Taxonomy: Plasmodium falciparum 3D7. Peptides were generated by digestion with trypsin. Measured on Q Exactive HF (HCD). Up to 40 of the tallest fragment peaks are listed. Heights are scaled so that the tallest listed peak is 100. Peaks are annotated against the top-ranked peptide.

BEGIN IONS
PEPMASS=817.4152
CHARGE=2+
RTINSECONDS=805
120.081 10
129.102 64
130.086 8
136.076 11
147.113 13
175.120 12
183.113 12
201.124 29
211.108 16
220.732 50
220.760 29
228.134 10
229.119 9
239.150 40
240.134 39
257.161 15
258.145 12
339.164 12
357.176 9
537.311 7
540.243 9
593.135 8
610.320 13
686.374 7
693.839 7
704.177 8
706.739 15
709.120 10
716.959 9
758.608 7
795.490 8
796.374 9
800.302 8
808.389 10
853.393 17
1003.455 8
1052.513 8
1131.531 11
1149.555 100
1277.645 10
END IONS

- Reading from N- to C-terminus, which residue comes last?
  K, lysine.

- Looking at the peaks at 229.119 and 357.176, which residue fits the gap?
  The two peaks differ by 128.057; this matches glutamine (Q), residue mass 128.059.

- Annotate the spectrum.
  147.113 = y1, 610.320 = y5, 1149.555 = y11, 1277.645 = y12, 229.119 = b2, 357.176 = b3, 129.102 = y1-H2O, 130.086 = y1-NH3, 257.161 = y2-H2O, 258.145 = y2-NH3, 211.108 = b2-H2O, 339.164 = b3-H2O, 201.124 = a2, 228.134 = internal VQ, 540.243 = internal PAQGGE, 120.081 = immonium F

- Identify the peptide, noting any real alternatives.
  EVQKPAQGGESTFQK
Match probability: 99%
Other possibilities: none in contention

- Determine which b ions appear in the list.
  b2 and b3.

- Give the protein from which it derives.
  Merozoite surface protein 7 (PF3D7_1335100, Q8IDX8), residues 195 to 209.

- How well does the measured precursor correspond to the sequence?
  The deviation from the calculated m/z of 817.4127 is +3.1 ppm.